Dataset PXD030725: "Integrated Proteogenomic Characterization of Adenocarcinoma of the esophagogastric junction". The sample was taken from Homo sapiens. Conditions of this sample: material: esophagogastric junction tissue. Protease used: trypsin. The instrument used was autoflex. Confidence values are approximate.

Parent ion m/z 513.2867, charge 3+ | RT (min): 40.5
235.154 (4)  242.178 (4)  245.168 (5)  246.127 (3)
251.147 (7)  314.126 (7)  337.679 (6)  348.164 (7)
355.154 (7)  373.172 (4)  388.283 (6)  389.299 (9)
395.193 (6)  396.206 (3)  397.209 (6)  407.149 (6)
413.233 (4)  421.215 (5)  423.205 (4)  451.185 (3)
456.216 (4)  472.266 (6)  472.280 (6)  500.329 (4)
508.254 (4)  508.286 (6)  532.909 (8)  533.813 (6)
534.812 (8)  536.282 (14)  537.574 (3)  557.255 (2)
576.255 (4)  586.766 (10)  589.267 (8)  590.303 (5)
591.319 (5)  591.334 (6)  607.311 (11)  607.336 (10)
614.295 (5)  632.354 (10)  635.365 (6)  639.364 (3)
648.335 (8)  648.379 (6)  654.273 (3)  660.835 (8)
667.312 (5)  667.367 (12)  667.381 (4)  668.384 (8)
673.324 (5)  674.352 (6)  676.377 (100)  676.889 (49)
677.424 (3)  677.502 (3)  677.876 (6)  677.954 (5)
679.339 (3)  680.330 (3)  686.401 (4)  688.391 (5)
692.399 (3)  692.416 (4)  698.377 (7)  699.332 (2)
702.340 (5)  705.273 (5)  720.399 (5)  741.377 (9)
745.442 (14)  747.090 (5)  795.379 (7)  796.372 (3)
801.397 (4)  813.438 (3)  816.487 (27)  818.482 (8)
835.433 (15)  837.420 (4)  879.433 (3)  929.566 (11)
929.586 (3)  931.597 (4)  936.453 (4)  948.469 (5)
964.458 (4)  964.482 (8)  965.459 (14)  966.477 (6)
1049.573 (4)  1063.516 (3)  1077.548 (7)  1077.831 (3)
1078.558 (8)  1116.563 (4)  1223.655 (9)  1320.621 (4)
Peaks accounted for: 388.28 -> y3; 632.35 -> y5; 745.44 -> y6; 816.49 -> y7; 929.57 -> y8; 533.81 -> y9 2+; 591.33 -> y10 2+; 676.38 -> y12 2+; 397.21 -> b8 2+; 1049.57 -> y9-NH3; 639.36 -> y11-NH3 2+; 667.38 -> y12-H2O 2+
Candidates:
* SVGIDHLALDEIKK (secure)
Calculated monoisotopic mass: 1536.8512 Da | Share of listed intensity explained: 27% | Protein: Glyoxylate reductase/hydroxypyruvate reductase (GRHPR, Q9UBQ7) | Taxon: Homo sapiens | Precursor neutral mass: 1536.838 Da